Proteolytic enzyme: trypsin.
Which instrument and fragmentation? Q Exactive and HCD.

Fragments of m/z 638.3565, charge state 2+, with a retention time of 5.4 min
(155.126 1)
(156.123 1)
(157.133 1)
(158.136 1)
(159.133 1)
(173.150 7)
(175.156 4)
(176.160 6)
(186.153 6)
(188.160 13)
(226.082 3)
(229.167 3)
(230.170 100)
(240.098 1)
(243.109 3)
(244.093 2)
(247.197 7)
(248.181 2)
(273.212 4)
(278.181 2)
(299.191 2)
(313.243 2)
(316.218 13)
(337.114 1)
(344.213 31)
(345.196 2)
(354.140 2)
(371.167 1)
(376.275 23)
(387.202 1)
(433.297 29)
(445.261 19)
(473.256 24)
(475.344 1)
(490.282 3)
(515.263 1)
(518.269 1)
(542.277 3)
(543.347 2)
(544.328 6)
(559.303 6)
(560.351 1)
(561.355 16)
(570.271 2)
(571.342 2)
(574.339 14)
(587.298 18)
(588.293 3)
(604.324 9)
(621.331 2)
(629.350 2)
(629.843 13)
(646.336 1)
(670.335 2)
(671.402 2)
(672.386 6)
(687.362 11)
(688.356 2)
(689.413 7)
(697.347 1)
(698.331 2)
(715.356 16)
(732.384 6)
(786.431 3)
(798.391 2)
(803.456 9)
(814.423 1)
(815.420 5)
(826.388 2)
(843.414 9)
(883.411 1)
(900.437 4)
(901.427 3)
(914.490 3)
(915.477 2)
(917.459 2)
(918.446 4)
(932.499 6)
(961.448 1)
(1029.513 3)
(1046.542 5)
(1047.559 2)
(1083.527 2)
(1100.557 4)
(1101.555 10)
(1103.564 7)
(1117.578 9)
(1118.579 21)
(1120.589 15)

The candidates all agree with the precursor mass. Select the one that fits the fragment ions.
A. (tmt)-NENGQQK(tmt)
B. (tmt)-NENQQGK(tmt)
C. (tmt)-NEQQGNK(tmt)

The answer is B.

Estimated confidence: almost certain
Ion assignments: y1+ 376.275, y2+ 433.297, y3+ 561.355, y4+ 689.413, y5+ 803.456, y6+ 932.499, b1+ 344.213, b2+ 473.256, b3+ 587.298, b4+ 715.356, b5+ 843.414, b6+ 900.437, y3-H2O+ 543.347, y3-NH3+ 544.328, y4-H2O+ 671.402, y4-NH3+ 672.386, y5-NH3+ 786.431, y6-H2O+ 914.490, y6-NH3+ 915.477, b3-NH3+ 570.271, b4-H2O+ 697.347, b4-NH3+ 698.331, b5-NH3+ 826.388, b6-NH3+ 883.411, a1+ 316.218, a2+ 445.261, a3+ 559.303, a4+ 687.362, a5+ 815.420, precursor-H2O++ 629.350, precursor-NH3++ 629.843, internal EN-H2O 226.082, internal NQ 243.109, internal EN 244.093, internal NQQ 371.167, whole tag 230.170